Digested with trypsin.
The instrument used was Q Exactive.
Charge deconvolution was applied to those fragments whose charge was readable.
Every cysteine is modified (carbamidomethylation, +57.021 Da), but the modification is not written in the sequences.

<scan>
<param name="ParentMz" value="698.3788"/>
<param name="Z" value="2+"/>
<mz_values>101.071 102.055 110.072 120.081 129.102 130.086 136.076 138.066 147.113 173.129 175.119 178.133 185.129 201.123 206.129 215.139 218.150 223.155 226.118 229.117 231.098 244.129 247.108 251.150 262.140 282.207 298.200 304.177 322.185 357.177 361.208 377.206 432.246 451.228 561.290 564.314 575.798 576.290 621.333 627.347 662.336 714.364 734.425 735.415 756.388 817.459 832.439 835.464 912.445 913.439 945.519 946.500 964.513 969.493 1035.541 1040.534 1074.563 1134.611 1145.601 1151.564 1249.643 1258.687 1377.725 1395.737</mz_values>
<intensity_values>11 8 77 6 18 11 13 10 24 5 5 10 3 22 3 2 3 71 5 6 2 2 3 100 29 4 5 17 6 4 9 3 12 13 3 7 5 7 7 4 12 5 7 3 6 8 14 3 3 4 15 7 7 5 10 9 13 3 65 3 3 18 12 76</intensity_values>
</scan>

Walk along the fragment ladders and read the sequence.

Precursor (2+) at m/z 698.3788: neutral mass 1394.743 Da.

y series | from C-terminus | start H2O + H+ (19.018):
y1 147.113: +128.095 = K
y2 262.140: +115.027 = D
y3 361.208: +99.068 = V
y4 432.246: +71.038 = A
y5 561.290: +129.044 = E
y6 662.336: +101.046 = T
y8 832.439: +170.103 = perhaps A + V, or G + L/I (order unknown)
y9 945.519: +113.080 = L/I
y10 1074.563: +129.044 = E
y11 1145.601: +71.038 = A
y12 1258.687: +113.086 = L/I
From the final y ion to the whole peptide (MH+): 137.06 = H

b ladder, starting at 1.007 for a proton, read from the N-terminus:
b2 251.150: +250.143 = perhaps H + L/I (order unknown)
b3 322.185: +71.035 = A
b4 451.228: +129.043 = E
b5 564.314: +113.086 = L/I
b6 621.333: +57.019 = G
b7 734.425: +113.092 = L/I
b8 835.464: +101.039 = T
b9 964.513: +129.049 = E
b10 1035.541: +71.028 = A
b11 1134.611: +99.070 = V
b12 1249.643: +115.032 = D
What remains between the final b ion and the whole peptide (MH+, less water)? 128.10 = K

Peptide: HLAELGLTEAVDK | calculated mass: 1394.741 Da. Caveat: nothing in these steps tells L from I.

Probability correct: 99%
Matched peaks: y1 at 147.113; y2 at 262.140; y3 at 361.208; y4 at 432.246; y5 at 561.290; y6 at 662.336; y8 at 832.439; y9 at 945.519; y10 at 1074.563; y11 at 1145.601; y12 at 1258.687; b2 at 251.150; b3 at 322.185; b4 at 451.228; b5 at 564.314; b6 at 621.333; b7 at 734.425; b8 at 835.464; b9 at 964.513; b10 at 1035.541; b11 at 1134.611; b12 at 1249.643; y1-H2O at 129.102; y1-NH3 at 130.086; y2-H2O at 244.129; b3-H2O at 304.177; b8-H2O at 817.459; b9-H2O at 946.500; a2 at 223.155; precursor at 1395.737; int. LA at 185.129; int. LT at 215.139; int. TE at 231.098; immonium E at 102.055; immonium H at 110.072